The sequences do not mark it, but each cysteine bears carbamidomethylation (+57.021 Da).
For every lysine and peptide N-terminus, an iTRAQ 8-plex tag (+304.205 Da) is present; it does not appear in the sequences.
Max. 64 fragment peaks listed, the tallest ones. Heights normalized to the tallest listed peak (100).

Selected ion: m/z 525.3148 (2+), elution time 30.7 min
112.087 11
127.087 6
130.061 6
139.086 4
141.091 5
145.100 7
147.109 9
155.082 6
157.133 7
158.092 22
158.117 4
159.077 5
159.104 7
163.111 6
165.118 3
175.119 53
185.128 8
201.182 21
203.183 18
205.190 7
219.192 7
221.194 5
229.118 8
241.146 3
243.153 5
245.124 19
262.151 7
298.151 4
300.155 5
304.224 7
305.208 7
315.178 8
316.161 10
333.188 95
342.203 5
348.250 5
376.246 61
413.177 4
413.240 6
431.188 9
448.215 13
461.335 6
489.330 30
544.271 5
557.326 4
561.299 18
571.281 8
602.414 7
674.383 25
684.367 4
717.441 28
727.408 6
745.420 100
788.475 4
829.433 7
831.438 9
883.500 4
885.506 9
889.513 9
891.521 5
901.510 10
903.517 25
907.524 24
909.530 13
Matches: {"AILDASR": "99%"}
Modifications: only the fixed ones | Calculated mass: 1048.6184 Da | Mass error: -3.2 ppm | Matched intensity: 53% | Bonds covered: 6 of 6
Identified fragments: immonium R-NH3 = 112.09 | y1-NH3 = 158.09 | int AS = 159.08 | y1 = 175.12 | int LD = 229.12 | y2-NH3 = 245.12 | y2 = 262.15 | int LDA = 300.16 | y3-H2O = 315.18 | y3-NH3 = 316.16 | y3 = 333.19 | int ILD = 342.20 | a1 = 348.25 | b1 = 376.25 | int ILDA = 413.24 | y4-NH3 = 431.19 | y4 = 448.22 | a2 = 461.34 | b2 = 489.33 | y5-NH3 = 544.27 | y5 = 561.30 | b3 = 602.41 | y6 = 674.38 | b4 = 717.44 | b5 = 788.48

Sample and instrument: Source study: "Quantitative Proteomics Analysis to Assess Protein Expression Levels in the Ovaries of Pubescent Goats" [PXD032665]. Origin (species): Capra hircus. Sample conditions: strain: Anhui white goat; material: ovary; itraq mix: prepubertal and pubertal ovaries. Enzymatic digestion was performed using trypsin. The spectra were recorded on Q Exactive HF.